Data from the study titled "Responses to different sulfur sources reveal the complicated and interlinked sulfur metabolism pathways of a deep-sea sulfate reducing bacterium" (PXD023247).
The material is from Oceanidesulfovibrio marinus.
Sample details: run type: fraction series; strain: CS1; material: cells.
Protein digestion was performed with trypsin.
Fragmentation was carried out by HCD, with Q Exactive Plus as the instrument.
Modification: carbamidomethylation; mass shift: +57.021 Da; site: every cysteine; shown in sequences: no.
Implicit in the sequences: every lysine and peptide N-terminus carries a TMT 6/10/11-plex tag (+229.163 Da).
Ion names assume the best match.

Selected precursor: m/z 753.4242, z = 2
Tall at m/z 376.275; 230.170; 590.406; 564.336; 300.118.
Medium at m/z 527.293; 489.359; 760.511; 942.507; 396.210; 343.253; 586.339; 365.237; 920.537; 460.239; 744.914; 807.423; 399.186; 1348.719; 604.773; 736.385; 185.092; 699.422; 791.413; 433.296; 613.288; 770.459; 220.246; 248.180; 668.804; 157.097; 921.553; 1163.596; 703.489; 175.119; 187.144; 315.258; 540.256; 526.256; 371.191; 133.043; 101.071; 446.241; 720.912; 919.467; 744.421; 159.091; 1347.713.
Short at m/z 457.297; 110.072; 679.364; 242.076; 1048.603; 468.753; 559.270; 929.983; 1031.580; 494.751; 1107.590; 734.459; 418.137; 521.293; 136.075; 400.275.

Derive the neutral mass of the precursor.
It is 1504.834 Da, since (m/z − 1.00728) × 2 gives that value.

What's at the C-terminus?
Lysine (K).

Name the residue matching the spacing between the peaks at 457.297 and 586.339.
Gap of 129.042 observed, consistent with residue mass 129.043 for glutamate (E).

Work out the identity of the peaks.
intact tag (230.170), a(1) (315.258), b(1) (343.253), internal EIAG (371.191), y(1) (376.275), y(2) (433.296), b(2) (457.297), y(3) (564.336), b(3) (586.339), y(4) (679.364), b(4) (699.422), y(5) (736.385), prec-H2O^2+ (744.421), prec-NH3^2+ (744.914), b(5) (770.459), y(6) (807.423), b(7) (942.507), y(9) (1163.596)

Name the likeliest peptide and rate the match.
INEIAGN[Deamidated]MGK
How sure: secure, 99%

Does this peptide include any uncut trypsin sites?
The peptide contains none.

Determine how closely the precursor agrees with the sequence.
The theoretical value, m/z 753.4235, yields a relative error of +0.9 ppm.